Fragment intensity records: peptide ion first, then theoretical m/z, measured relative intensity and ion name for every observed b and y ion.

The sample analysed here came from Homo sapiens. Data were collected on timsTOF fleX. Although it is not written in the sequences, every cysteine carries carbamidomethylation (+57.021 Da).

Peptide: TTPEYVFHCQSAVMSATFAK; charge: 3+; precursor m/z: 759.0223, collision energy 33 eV
[1036.982, 1.00] (y18++)
[218.150, 0.30] (y2)
[466.266, 0.27] (y4)
[719.334, 0.27] (y13++)
[632.277, 0.26] (b10++)
[925.481, 0.25] (y9)
[842.403, 0.24] (y15++)
[365.218, 0.22] (y3)
[650.805, 0.21] (y12++)
[988.456, 0.21] (y17++)
[923.934, 0.21] (y16++)
[854.444, 0.20] (y8)
[624.335, 0.19] (y6)
[792.869, 0.19] (y14++)
[1300.602, 0.19] (y12)
[463.244, 0.15] (y9++)
[537.303, 0.11] (y5)
[755.376, 0.09] (y7)
[760.846, 0.09] (b13++)
[429.198, 0.05] (b4)

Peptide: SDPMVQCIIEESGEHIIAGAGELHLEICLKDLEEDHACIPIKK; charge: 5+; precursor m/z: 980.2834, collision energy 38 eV
[726.879, 1.00] (y12++)
[300.119, 0.86] (b3)
[431.159, 0.78] (b4)
[848.440, 0.73] (y14++)
[969.950, 0.65] (b17++)
[1044.485, 0.65] (b9)
[1041.540, 0.64] (y17++)
[530.228, 0.59] (b5)
[485.345, 0.47] (y4)
[931.401, 0.45] (b8)
[818.317, 0.26] (b7)
[1219.072, 0.26] (b23++)
[658.286, 0.23] (b6)

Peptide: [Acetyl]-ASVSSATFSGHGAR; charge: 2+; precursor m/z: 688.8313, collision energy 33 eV
[584.290, 1.00] (y6)
[545.257, 0.95] (b6)
[497.258, 0.83] (y5)
[303.178, 0.65] (y3)
[1077.507, 0.65] (y11)
[646.304, 0.63] (b7)
[832.406, 0.62] (y8)
[793.373, 0.50] (b8)
[990.475, 0.48] (y10)
[731.358, 0.39] (y7)
[1074.485, 0.37] (b11)
[903.443, 0.28] (y9)
[387.187, 0.25] (b4)

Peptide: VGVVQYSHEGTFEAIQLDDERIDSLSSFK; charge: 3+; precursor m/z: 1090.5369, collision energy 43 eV
[648.825, 1.00] (y11++)
[1136.061, 0.71] (y20++)
[1269.111, 0.44] (y22++)
[668.361, 0.41] (y6)
[783.388, 0.37] (y7)
[1458.188, 0.28] (y25++)
[1617.791, 0.26] (b15)
[483.293, 0.22] (b5)

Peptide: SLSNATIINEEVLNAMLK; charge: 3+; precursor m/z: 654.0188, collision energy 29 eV
[394.739, 1.00] (y7++)
[580.803, 0.93] (y10++)
[788.470, 0.85] (y7)
[402.198, 0.66] (b4)
[574.283, 0.66] (b6)
[576.317, 0.66] (y5)
[1273.682, 0.59] (y11)
[914.494, 0.54] (b9)
[1046.555, 0.54] (y9)
[473.235, 0.48] (b5)
[689.401, 0.31] (y6)
[800.451, 0.26] (b8)
[687.367, 0.24] (b7)
[917.512, 0.24] (y8)
[1160.598, 0.11] (y10)

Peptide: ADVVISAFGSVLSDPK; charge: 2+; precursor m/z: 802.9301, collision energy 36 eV
[1107.568, 1.00] (y11)
[585.324, 0.73] (b6)
[244.166, 0.65] (y2)
[286.140, 0.65] (b3)
[802.430, 0.62] (y8)
[745.409, 0.55] (y7)
[385.208, 0.45] (b4)
[446.225, 0.45] (y4)
[559.309, 0.43] (y5)
[949.499, 0.42] (y9)
[359.193, 0.37] (y3)
[1220.652, 0.37] (y12)
[1020.536, 0.32] (y10)
[498.292, 0.18] (b5)
[1159.636, 0.16] (b12)
[803.430, 0.10] (b8)

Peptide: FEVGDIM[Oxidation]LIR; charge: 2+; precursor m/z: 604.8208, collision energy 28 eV
[932.523, 1.00] (y8)
[833.455, 0.99] (y7)
[661.407, 0.50] (y5)
[548.323, 0.48] (y4)
[376.187, 0.45] (b3)
[661.319, 0.44] (b6)
[277.118, 0.41] (b2)
[433.208, 0.38] (b4)
[776.433, 0.25] (y6)
[1061.566, 0.22] (y9)
[401.287, 0.18] (y3)
[808.355, 0.12] (b7)